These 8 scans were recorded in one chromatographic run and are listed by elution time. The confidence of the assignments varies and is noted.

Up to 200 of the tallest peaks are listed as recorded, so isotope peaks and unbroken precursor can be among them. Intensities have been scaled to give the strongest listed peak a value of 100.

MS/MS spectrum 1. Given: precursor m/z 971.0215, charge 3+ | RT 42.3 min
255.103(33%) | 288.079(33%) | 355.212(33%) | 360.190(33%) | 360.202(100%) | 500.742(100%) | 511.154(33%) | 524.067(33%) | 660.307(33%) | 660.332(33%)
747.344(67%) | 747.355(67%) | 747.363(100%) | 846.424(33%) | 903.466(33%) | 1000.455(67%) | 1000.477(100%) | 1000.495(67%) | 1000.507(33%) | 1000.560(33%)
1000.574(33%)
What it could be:
1. DGDGDS[+79.9663]GDSDM[+15.9949]DHTTQT[+79.9663]PGVSGAGDAGGR - 10%
2. DGDGDSGDS[+79.9663]DM[+15.9949]DHTTQT[+79.9663]PGVSGAGDAGGR - 10%
3. DGDGDSGDSDM[+15.9949]DHTT[+79.9663]QT[+79.9663]PGVSGAGDAGGR - 5%
4. DGDGDSGDSDM[+15.9949]DHT[+79.9663]TQT[+79.9663]PGVSGAGDAGGR - 5%
Too few site-determining ions to place the modification firmly.
Peak assignments for the leading candidate:
mz,ion
288.079,b3
360.202,y4
500.742,y12++
660.307,y8
747.344,y9
1000.477,y12

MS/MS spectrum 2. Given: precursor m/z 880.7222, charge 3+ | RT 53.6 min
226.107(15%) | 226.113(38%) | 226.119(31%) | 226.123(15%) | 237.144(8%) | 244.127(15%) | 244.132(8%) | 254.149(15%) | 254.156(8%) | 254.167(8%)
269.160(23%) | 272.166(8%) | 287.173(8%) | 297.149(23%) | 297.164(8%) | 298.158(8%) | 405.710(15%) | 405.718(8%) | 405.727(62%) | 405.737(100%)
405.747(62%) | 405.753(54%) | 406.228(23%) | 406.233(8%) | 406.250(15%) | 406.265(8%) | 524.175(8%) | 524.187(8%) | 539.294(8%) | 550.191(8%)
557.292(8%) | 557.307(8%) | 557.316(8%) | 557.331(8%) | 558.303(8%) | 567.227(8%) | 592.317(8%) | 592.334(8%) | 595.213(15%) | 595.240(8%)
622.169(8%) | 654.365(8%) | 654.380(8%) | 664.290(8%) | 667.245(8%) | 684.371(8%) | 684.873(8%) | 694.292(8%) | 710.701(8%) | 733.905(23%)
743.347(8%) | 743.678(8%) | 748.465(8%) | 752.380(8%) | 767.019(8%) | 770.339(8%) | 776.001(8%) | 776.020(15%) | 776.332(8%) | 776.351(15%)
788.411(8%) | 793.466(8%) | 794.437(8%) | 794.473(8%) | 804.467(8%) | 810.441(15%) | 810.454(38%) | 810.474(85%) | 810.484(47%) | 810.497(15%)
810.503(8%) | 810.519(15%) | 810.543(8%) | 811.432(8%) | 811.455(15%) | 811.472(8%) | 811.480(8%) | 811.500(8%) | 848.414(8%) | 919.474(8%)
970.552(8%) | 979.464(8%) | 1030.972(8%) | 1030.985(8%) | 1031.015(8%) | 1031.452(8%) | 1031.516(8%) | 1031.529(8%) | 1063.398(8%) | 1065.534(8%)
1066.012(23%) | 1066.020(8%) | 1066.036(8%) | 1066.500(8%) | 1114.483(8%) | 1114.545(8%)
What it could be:
1. AATAPS[+79.9663]GS[+79.9663]ENGAVAIEEDPRPTSPR - 70%
2. AAT[+79.9663]APSGS[+79.9663]ENGAVAIEEDPRPTSPR - 10%
3. AAT[+79.9663]APS[+79.9663]GSENGAVAIEEDPRPTSPR - 10%
Too few site-determining ions to place the modification firmly.
Peak assignments for the leading candidate:
mz,ion
226.119,b3-H2O
244.127,b3
405.737,y7++
539.294,y5-H2O
557.307,y5
810.454,y7
919.474,y17++
1031.452,y19++
1114.483,y21-H3PO4++

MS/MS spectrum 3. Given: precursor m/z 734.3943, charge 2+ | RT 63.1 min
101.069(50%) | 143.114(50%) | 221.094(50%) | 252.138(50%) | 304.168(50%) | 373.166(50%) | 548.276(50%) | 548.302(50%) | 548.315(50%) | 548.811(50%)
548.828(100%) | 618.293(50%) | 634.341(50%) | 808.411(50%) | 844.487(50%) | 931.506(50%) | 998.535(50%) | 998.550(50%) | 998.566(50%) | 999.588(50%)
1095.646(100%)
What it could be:
1. AVDSPPGPLDSIATK - 90%
Peak assignments:
mz,ion
373.166,b4
548.302,y11++
634.341,y6
844.487,y8
998.550,y10

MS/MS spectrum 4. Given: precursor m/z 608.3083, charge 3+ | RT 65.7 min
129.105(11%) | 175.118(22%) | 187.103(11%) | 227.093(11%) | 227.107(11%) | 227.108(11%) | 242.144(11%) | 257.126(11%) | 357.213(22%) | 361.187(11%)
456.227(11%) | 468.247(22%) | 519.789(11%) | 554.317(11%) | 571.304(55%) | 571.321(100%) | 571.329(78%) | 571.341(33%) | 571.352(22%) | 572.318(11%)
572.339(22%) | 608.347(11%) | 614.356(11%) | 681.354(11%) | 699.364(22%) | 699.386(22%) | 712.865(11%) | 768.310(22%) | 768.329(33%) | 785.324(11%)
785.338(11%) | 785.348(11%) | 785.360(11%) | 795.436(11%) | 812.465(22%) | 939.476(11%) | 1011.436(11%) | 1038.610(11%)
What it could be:
1. ANAQADDVPELQPLADR - 99%
Peak assignments:
mz,ion
175.118,y1
257.126,b3
361.187,y3
456.227,b5
468.247,int(PELQ)
519.789,y9++
571.321,y5
699.386,y6
768.310,b8-NH3
785.338,b8
795.436,y7-NH3
812.465,y7
1011.436,b10

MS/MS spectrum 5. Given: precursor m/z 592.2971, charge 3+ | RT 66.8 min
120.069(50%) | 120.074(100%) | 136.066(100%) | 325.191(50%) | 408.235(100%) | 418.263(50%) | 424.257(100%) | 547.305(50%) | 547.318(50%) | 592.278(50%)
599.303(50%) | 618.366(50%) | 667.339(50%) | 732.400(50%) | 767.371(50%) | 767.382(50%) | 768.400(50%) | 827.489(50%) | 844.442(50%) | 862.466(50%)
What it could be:
1. NPLVNNDFENAEGLTK - 90%
Peak assignments:
mz,ion
325.191,b3
418.263,y4
424.257,b4
547.305,y5
732.400,y7
767.371,b7

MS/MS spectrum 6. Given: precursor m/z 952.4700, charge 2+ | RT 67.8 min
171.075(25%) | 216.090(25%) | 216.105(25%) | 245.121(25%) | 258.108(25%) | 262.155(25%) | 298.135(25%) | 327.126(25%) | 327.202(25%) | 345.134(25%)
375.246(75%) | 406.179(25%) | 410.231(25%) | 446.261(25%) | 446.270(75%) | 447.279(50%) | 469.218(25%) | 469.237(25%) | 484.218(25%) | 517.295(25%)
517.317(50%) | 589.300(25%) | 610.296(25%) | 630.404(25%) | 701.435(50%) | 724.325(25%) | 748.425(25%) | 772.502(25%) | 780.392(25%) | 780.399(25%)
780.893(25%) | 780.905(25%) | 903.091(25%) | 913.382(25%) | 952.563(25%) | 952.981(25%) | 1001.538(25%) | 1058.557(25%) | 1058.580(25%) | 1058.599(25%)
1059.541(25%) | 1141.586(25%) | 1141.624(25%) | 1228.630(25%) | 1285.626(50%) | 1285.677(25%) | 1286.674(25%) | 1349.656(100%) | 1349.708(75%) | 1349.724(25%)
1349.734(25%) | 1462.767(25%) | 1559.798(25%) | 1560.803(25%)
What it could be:
1. SGAEPLGSM[+15.9949]GNDAALAALSR - 90%
Peak assignments:
mz,ion
245.121,y2-NH3
258.108,int(GAE)
262.155,y2
327.126,b4-H2O
327.202,int(AALA)
446.270,y4
517.317,y5
630.404,y6
701.435,y7
780.399,y16++
780.905,y16++ iso1
1001.538,y10
1058.557,y11
1228.630,y13-CH4SO
1349.656,y14
1462.767,y15
1559.798,y16
1560.803,y16 iso1

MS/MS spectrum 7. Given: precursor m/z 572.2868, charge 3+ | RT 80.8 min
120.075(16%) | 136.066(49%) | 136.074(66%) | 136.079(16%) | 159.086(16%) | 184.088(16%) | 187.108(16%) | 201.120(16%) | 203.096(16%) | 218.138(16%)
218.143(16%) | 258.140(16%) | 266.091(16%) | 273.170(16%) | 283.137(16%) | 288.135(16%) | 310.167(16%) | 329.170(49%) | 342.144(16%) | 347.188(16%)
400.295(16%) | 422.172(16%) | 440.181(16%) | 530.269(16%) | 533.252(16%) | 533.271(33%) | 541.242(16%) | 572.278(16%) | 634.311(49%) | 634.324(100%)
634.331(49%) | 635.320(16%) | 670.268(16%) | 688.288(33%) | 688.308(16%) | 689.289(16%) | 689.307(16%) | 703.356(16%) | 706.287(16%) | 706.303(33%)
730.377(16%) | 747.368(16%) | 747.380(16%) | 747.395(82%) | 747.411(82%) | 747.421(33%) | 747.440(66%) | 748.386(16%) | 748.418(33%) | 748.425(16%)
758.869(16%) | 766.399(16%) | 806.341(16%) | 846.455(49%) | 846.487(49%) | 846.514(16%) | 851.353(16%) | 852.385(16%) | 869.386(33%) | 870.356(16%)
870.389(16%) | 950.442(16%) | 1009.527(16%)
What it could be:
1. AQTEEFYVITWEAK - 90%
Peak assignments:
mz,ion
136.074,Imm-Y
201.120,y2-NH3
283.137,b3-H2O
347.188,y3
422.172,int(EFY-H2O)
440.181,int(EFY)
533.271,y4
572.278,precursor+++
634.324,y5
688.288,b6-H2O
689.289,b6-H2O iso1
706.303,b6
730.377,y6-NH3
747.411,y6
846.487,y7
851.353,b7-H2O
950.442,b8-H2O
1009.527,y8

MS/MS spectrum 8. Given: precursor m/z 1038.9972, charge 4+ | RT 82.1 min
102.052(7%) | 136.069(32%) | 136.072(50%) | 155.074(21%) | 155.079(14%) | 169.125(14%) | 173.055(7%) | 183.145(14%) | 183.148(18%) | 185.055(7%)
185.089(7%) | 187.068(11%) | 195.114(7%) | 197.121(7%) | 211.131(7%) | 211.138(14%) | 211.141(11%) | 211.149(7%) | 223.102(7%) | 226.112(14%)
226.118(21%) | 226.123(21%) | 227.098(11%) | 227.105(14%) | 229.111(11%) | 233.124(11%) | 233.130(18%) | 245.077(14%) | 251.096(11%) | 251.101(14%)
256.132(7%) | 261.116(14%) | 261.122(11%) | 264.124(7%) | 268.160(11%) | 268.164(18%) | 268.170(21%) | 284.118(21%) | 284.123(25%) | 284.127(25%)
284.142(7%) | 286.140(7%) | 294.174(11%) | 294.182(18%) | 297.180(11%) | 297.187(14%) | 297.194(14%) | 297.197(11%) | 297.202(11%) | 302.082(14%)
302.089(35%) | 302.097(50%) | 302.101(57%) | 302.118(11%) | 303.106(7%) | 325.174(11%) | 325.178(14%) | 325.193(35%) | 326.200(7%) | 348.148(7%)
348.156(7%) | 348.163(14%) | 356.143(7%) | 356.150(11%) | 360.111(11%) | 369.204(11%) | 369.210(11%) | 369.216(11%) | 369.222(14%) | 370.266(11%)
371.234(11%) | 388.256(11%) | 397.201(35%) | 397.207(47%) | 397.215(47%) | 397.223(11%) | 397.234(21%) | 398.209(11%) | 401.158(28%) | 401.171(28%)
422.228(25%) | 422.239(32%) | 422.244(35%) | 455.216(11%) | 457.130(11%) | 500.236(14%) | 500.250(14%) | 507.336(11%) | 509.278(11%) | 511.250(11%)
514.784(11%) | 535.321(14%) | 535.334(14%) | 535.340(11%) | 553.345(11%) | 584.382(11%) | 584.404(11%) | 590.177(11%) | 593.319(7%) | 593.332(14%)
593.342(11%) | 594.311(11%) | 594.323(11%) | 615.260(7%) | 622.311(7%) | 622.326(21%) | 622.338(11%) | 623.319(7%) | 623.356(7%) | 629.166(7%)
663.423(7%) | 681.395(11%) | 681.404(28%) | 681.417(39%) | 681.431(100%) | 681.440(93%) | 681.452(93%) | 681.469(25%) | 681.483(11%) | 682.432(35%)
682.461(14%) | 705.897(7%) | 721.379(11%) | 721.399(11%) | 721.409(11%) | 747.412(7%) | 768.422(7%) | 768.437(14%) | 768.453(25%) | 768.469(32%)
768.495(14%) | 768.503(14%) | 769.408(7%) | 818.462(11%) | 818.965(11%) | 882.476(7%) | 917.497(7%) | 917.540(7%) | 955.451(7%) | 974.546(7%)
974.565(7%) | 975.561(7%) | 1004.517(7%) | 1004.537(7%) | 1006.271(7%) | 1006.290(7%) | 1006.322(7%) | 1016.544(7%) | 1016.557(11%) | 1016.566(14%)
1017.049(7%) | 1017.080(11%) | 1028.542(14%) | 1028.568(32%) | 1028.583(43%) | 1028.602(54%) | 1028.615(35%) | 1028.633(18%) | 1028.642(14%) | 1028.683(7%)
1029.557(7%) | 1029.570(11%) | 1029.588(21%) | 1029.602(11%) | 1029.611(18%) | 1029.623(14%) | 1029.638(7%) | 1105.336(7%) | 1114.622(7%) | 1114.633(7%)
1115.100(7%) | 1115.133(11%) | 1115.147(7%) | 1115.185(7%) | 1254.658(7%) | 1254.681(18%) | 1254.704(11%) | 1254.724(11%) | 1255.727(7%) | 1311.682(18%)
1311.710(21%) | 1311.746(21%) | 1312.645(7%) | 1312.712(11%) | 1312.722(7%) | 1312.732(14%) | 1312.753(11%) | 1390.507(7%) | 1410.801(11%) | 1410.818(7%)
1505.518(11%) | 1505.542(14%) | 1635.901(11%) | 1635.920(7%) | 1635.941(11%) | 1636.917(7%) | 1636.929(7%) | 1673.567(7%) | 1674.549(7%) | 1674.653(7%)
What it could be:
1. DGEVVDGDEDDDEDVSYAPVPLGEPGAVGPEPYSPPVQIK - 60%
Peak assignments:
mz,ion
173.055,b2
302.097,b3
371.234,y3-NH3
388.256,y3
401.171,b4
500.236,b5
514.784,y9++
584.382,y5
615.260,b6
681.431,y6
705.897,y13++
768.469,y7
1016.544,y20++
1017.049,y20++ iso1
1028.583,y9
1114.622,y22++
1115.133,y22++ iso1
1254.681,y11
1311.682,y12
1390.507,b13
1505.518,b14
1635.901,y16
1636.917,y16 iso1
1673.567,b16-H2O

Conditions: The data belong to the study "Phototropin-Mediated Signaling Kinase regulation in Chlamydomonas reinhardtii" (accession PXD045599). Organism: Chlamydomonas reinhardtii. Phosphoproteomics of Chlamydomonas reinhardtii wild type and phototropin mutant cells to find kinases in the phototropin signaling pathway. Cells were dark acclimated and then exposed to blue light. Cell lysis, methanol-chloroform precipitation, trypsin digestion, C18 cleanup, Fe-IMAC phosphopeptide enrichment, nanoUPLC C18 separation, TripleTOF 5600, label-free. Digestion: trypsin. Spectrometer: TripleTOF 5600.